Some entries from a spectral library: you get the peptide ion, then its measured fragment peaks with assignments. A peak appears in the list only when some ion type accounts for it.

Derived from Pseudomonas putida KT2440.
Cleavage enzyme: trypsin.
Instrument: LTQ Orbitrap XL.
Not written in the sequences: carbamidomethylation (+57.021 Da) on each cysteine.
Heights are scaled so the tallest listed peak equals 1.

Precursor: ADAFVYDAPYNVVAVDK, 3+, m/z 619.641
[
129.102 / 0.61 = y1-H2O
136.076 / 1.00 = imm. Y
147.113 / 0.39 = y1
187.071 / 0.65 = b2
258.108 / 0.61 = b3
262.139 / 0.40 = y2
279.097 / 0.23 = internal YD
377.180 / 0.20 = internal YNV
432.246 / 0.44 = y4
502.775 / 0.27 = y9^2
531.313 / 0.70 = y5
744.427 / 0.54 = y7
1004.546 / 0.57 = y9
]
Posterior probability: 0.99

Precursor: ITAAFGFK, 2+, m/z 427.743
[
86.097 / 1.00 = imm. L/I
120.081 / 0.03 = imm. F
129.102 / 0.04 = y1-H2O
147.113 / 0.02 = y1
187.144 / 0.22 = a2
197.129 / 0.04 = b2-H2O
215.139 / 0.09 = b2
244.130 / 0.01 = internal TAA
294.183 / 0.04 = y2
347.170 / 0.01 = internal AAFG
351.202 / 0.07 = y3
498.271 / 0.07 = y4
569.306 / 0.06 = y5
640.346 / 0.24 = y6
741.393 / 0.22 = y7
]
Posterior probability: 0.99

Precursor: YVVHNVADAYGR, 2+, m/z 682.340
[
110.071 / 0.50 = imm. H
136.075 / 0.17 = imm. Y
235.143 / 0.38 = a2
237.133 / 0.23 = internal VH
263.138 / 0.54 = b2
466.238 / 0.32 = y4
501.740 / 1.00 = y9^2
551.273 / 0.33 = y10^2
652.302 / 0.36 = y6
751.372 / 0.24 = y7
865.415 / 0.84 = y8
1002.472 / 0.39 = y9
1101.545 / 0.11 = y10
]
Posterior probability: 0.99